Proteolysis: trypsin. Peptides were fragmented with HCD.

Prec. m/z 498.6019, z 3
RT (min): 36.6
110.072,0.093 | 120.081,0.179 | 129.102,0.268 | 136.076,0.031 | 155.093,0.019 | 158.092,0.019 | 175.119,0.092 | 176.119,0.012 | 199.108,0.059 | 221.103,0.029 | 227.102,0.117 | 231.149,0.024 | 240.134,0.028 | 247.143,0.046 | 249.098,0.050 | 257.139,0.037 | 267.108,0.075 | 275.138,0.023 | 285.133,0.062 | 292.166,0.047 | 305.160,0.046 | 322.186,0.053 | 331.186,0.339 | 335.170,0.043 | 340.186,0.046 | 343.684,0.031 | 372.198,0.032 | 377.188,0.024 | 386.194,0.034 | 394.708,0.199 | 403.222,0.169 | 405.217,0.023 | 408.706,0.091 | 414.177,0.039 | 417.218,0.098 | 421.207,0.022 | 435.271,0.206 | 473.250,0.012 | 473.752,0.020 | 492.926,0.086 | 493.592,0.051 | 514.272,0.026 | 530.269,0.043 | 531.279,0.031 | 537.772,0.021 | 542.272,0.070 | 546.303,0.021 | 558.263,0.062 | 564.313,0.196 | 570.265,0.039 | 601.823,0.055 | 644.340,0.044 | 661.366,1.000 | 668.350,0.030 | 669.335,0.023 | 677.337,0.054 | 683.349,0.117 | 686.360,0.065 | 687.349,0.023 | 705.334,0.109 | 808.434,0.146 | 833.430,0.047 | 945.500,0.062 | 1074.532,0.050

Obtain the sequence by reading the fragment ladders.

At charge 3+, a precursor m/z of 498.6019 gives a neutral mass of 1492.784 Da.

y ions read from the C-terminal end; the starting point is water plus a proton (19.018):
y1 175.119: +156.101 = R
y2 322.186: +147.067 = F
y3 435.271: +113.085 = L/I
y4 564.313: +129.042 = E
y5 661.366: +97.053 = P
y6 808.434: +147.068 = F
y7 945.500: +137.066 = H
y8 1074.532: +129.032 = E
The whole peptide (MH+) lies 419.26 above the last y ion, matching an unresolved gap

b ladder (N-terminus first), start = proton (1.007):
b2 292.166: +291.159 = a gap consistent with K + Y
b(n) 686.360: +394.194 = an unresolved gap
b(n) 833.430: +147.070 = F

From b 292.166, y 1074.532 and the neutral mass: 128.10 = K

These steps get as far as <291.159>KEHFPELFR, leaving the gaps open. L = Leu or Ile.

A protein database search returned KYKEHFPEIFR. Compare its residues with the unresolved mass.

- KY: calculated 291.158, observed 291.159
Calculated mass 1492.783 Da; observed 1492.784 Da.

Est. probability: 99%
Peak labels:
110.07: imm(H)
120.08: imm(F)
136.08: imm(Y)
158.09: y1-NH3+
175.12: y1+
199.11: internal-PE-CO
227.10: internal-PE
249.10: internal-EH-H2O
257.14: internal-HF-CO
267.11: internal-EH
275.14: b2-NH3+
285.13: internal-HF
292.17: b2+
305.16: y2-NH3+
322.19: y2+
331.19: y5++
335.17: b5-NH3++
340.19: internal-PEI
343.68: b5++
408.71: b6-NH3++
414.18: internal-EHF
417.22: b6++
421.21: internal-YKE
435.27: y3+
473.25: y7++
492.93: p-NH3+++
530.27: b8++
537.77: y8++
542.27: internal-KEHF
546.30: y4-H2O+
558.26: internal-YKEH
564.31: y4+
601.82: y9++
644.34: y5-NH3+
661.37: y5+
668.35: b5-H2O+
669.34: b5-NH3+
683.35: y10++
686.36: b5+
808.43: y6+
833.43: b6+
945.50: y7+
1074.53: y8+